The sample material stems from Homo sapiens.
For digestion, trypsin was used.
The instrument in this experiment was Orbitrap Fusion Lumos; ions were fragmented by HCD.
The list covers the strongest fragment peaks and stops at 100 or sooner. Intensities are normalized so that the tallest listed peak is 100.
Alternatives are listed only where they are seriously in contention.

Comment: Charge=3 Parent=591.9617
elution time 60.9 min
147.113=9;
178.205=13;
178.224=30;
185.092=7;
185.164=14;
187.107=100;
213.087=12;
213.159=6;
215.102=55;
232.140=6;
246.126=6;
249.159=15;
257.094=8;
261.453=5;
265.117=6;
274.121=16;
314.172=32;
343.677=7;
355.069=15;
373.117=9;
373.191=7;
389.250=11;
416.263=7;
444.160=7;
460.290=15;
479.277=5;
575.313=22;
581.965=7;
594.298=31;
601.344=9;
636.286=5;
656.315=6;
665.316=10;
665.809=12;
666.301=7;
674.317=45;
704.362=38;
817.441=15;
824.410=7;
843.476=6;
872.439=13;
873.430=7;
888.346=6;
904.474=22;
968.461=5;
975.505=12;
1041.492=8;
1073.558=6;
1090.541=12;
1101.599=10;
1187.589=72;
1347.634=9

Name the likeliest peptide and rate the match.
DVVIC(cam)PDASLEDAK(gg)K
Match probability: 0.95

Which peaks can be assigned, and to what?
147.11 is y1+ | 185.09 is internal PD-CO | 185.16 is internal VI-CO | 187.11 is a2+ | 213.09 is internal PD | 213.16 is internal VI | 215.10 is b2+ | 246.13 is internal IC(cam)-CO | 274.12 is internal IC(cam) | 314.17 is b3+ | 343.68 is y5-H2O++ | 373.12 is internal C(cam)PD | 373.19 is internal VIC(cam) | 389.25 is y2+ | 460.29 is y3+ | 575.31 is y4+ | 594.30 is y10++ | 665.32 is y11-H2O++ | 665.81 is y11-NH3++ | 674.32 is y11++ | 704.36 is y5+ | 817.44 is y6+ | 904.47 is y7+ | 975.51 is y8+ | 1090.54 is y9+ | 1187.59 is y10+ | 1347.63 is y11+